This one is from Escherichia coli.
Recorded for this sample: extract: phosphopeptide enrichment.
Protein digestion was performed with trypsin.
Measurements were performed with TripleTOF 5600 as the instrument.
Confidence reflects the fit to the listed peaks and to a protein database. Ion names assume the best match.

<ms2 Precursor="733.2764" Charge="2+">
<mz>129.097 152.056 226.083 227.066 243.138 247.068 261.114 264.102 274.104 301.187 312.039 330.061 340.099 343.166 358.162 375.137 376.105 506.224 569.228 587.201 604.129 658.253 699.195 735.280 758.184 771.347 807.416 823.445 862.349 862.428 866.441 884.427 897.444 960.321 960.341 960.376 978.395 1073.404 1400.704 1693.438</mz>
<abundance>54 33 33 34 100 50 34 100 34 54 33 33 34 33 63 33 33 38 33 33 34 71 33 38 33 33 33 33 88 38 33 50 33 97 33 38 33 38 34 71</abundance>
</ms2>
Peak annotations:
264.102 y2
375.137 y3-18
506.224 y4
758.184 b6-18
862.349 b8-98
960.321 b8
1073.404 b9
Leading candidate: C(+57.02)S(+79.97)EFGDAIIENM 90%
Formula: C57H89N14O25PS2 | Calculated mass: 1464.5302 Da | Precursor mass error: +5.5 ppm | Explained intensity: 24% | Bonds covered: 3 of 11 | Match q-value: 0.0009 | Protein match: Isocitrate dehydrogenase [NADP] (icd, P08200) | Position in protein: 405-416 | Neutral mass: 1464.538 Da | Residues the ladder does not order: C1-I8, N11-M12